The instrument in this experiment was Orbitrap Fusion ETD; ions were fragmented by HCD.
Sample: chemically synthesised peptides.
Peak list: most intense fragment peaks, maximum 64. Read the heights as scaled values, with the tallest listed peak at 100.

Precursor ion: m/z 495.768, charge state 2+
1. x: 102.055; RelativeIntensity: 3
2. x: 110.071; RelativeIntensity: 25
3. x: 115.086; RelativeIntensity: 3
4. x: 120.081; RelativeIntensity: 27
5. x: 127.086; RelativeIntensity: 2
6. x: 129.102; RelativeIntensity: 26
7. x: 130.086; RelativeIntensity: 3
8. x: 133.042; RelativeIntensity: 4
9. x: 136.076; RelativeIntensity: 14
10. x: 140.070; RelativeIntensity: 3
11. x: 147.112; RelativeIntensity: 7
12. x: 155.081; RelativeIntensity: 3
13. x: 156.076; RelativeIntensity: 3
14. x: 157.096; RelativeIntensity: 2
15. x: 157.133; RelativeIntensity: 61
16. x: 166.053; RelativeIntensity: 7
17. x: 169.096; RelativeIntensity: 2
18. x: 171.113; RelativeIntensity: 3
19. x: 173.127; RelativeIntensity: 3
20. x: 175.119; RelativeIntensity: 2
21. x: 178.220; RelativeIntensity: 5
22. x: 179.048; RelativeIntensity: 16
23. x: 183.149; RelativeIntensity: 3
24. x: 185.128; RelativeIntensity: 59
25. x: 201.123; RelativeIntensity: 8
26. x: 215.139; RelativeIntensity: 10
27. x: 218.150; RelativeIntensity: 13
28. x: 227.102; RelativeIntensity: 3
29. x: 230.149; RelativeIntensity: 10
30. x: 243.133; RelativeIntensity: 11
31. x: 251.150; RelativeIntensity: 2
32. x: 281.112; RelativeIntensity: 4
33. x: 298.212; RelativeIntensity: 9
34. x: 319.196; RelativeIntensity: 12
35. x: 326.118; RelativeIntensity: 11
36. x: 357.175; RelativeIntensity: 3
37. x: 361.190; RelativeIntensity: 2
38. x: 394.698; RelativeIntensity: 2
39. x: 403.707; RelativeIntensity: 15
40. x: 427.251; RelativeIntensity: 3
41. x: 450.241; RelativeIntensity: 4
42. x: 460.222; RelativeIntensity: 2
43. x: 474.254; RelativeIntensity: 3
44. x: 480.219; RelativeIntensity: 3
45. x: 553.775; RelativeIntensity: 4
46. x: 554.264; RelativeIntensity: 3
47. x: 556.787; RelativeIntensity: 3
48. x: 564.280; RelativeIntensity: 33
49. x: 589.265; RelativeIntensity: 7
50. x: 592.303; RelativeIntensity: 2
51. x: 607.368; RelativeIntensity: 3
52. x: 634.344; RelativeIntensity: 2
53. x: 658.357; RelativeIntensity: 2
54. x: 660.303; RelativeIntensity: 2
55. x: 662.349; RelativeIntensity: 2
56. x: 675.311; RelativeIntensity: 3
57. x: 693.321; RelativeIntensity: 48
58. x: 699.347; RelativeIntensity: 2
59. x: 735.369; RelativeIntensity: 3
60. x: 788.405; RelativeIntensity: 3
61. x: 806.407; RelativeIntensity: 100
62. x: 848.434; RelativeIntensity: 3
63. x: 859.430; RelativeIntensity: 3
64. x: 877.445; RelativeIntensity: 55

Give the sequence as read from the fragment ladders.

The 2+ precursor at m/z 495.768 corresponds to a neutral mass of 989.521 Da.

y series | from C-terminus | start H2O + H+ (19.018):
y2 218.150: +199.132 = possibly A + K
y3 319.196: +101.046 = T
y4 450.241: +131.045 = M
y5 564.280: +114.039 = N
y6 693.321: +129.041 = E
y7 806.407: +113.086 = L/I
y8 877.445: +71.038 = A
From the last y ion up to MH+: 113.08 = L/I

b fragments, read from the N-terminus, starting with one proton (1.007):
b2 185.128: +184.121 = possibly A + L/I
b3 298.212: +113.084 = L/I
b4 427.251: +129.039 = E

Together the steps give LALENMT[199.132 Da], with each open stretch written as its mass. L is written for L/I.

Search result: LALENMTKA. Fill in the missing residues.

The gap of 199.132 is KA, calculated 199.132.
The peptide's calculated mass is 989.522 Da.

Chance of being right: 0.99
Peak assignments: y2 at 218.15; y3 at 319.20; y4 at 450.24; y5 at 564.28; y6 at 693.32; y7 at 806.41; y7^2 at 403.71; y8 at 877.45; b2 at 185.13; b3 at 298.21; b4 at 427.25; y2-NH3 at 201.12; y6-H2O at 675.31; y7-H2O^2 at 394.70; y8-H2O at 859.43; a2 at 157.13; LE-CO internal at 215.14; TK internal at 230.15; LE internal at 243.13; LEN internal at 357.18; MTK internal at 361.19; immonium E at 102.06